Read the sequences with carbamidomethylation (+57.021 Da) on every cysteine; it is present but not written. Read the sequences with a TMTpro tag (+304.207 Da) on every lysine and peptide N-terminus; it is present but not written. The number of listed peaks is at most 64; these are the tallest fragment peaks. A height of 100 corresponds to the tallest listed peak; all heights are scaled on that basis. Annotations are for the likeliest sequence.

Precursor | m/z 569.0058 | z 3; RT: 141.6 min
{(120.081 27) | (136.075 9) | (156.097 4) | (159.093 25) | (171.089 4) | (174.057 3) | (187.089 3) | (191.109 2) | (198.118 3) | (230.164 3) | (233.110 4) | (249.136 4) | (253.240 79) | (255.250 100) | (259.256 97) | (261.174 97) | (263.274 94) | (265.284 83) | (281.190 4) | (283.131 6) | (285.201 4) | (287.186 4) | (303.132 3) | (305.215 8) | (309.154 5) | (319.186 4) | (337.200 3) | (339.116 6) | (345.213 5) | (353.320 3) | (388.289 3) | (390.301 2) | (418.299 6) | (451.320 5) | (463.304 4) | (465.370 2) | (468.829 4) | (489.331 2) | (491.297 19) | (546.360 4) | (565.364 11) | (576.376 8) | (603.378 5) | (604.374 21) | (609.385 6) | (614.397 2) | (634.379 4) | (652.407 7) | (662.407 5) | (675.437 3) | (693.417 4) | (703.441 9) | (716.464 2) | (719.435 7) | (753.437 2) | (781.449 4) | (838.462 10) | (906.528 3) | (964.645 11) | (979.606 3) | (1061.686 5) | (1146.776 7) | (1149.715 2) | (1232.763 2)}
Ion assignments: 159.093 [imm W], 604.374 [b2], 491.297 [b1], 565.364 [y2], 703.441 [b3], 576.376 [a2], 305.215 [cleaved tag], 719.435 [y4], 662.407 [y3], 451.320 [y1], 463.304 [a1]
Possible sequences:
1) WLVPWGPNK 90%
Elemental formula: C71[13C]14H127N15[15N]4O17 | Precursor error: -3.1 ppm | Backbone bonds with an ion: 7 of 8 | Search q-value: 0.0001

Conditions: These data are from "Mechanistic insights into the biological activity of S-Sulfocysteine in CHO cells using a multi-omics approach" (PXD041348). The biological material was derived from Cricetulus griseus. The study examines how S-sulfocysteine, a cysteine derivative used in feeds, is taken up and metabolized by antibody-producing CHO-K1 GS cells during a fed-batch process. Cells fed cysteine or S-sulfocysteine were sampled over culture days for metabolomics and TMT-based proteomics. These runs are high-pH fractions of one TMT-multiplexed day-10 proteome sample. Sample details: run type: fraction series; strain: CHO-K1 GS; material: cells; extract: tryptic peptides, high pH reversed-phase fraction; fraction: fraction 4. Enzyme: trypsin. Measured on timsTOF Pro.